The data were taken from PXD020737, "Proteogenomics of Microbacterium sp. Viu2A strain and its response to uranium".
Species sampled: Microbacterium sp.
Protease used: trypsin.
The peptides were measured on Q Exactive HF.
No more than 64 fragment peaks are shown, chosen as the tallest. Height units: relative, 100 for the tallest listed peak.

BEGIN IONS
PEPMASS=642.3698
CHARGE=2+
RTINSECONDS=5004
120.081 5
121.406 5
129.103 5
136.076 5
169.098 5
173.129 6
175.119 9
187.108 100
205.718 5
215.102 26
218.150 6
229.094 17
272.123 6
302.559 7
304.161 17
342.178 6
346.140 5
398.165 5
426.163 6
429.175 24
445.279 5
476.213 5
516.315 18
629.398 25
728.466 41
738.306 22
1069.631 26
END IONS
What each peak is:
129.10: y_1-H2O
187.11: a_2
215.10: b_2
218.15: y_2
229.09: GGN internal
272.12: b_3
342.18: GGNI internal
426.16: b_5-NH3
445.28: y_4
516.32: y_5
629.40: y_6
728.47: y_7
1069.63: y_11
Top hit: DVGGNIVIANLAK (confident)
Molecular formula: C56H98N16O18; Monoisotopic mass: 1282.7245 Da; Intensity explained: 69%; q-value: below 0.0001; Measured neutral mass: 1282.725 Da; Stretches of unproven order: D1-V2, G4-I6, N10-L11, A12-K13